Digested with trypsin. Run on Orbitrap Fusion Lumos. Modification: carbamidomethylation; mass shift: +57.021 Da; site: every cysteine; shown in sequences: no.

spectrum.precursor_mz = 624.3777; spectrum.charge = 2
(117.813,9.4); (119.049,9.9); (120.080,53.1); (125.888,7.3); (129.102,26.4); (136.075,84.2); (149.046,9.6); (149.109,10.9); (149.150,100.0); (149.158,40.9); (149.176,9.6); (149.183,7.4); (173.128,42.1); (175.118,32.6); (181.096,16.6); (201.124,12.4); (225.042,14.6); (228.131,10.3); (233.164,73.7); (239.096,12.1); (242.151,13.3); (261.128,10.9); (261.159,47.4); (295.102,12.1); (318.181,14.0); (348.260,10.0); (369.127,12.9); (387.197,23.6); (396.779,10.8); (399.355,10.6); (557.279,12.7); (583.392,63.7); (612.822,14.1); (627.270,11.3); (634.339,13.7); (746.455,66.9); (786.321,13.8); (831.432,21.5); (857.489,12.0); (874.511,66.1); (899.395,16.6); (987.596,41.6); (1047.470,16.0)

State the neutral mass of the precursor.
1246.741 Da [(m/z − 1.00728) × 2].

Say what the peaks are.
y1 = 175.118; y5 = 583.392; y6 = 746.455; y7 = 874.511; y8 = 987.596; b2 = 261.159; y7-NH3 = 857.489; a2 = 233.164; internal IQ = 242.151; imm F = 120.080; imm Y = 136.075

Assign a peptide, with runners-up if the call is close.
LFIQYPVLVR (99%)

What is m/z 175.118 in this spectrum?
For m/z 175.118, the assignment is y1: the last residue (R), charge 1+.

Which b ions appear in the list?
b2.

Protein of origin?
GATOR1 complex protein DEPDC5 (DEPDC5, O75140), residues 277 to 286.